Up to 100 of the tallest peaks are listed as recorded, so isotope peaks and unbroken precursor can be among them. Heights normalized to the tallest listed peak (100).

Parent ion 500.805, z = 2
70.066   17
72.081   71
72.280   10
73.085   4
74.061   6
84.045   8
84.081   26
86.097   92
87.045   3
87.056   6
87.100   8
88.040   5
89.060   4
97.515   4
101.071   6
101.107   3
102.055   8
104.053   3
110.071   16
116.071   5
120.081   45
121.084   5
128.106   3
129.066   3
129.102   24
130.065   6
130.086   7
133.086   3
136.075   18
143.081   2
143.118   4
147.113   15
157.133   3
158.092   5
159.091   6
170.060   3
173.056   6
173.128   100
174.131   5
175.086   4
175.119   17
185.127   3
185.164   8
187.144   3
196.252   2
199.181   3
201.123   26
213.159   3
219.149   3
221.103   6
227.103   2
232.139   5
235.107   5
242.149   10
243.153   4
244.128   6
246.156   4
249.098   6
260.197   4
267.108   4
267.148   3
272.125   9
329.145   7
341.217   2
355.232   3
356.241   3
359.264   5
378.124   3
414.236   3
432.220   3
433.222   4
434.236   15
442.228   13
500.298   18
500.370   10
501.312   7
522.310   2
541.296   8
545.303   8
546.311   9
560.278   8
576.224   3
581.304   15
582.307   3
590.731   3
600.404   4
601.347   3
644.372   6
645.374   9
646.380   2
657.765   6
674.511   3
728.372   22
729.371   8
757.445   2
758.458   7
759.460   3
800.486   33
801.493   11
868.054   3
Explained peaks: y1 +K 147.113, y2 +I 260.197, y3 +V 359.264, y7 800.486, b2 +IS 201.123, b4 +VN 414.236, y1-H2O 129.102, y1-NH3 130.086, a2 173.128, int. VND 329.145, int. VNDL 442.228, imm V 72.081, imm K-NH3 84.081, imm L/I 86.097, imm N 87.056, imm D 88.040, imm K 101.107, imm V 13C 73.085, imm L/I 13C 87.100, a2 13C 174.131, y7 13C 801.493
Candidate: ISVNDLVIK
Estimated confidence: moderate, 65%
Also possible: SIAEQLVLK (very low, 10%)
More than one sequence is compatible with the scan.
Observed mass: 999.595 Da
Probable second peptide in the scan: AGIIVLAEGR [z=2] - b2 129.066, y1 175.119, y2 232.139, b3 242.149, b4 355.232, y4 432.220, y5 545.303, y6 644.372

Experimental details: The sample was sourced from Arabidopsis thaliana. Digestion of the proteins employed trypsin. For these measurements the instrument was Q Exactive Plus.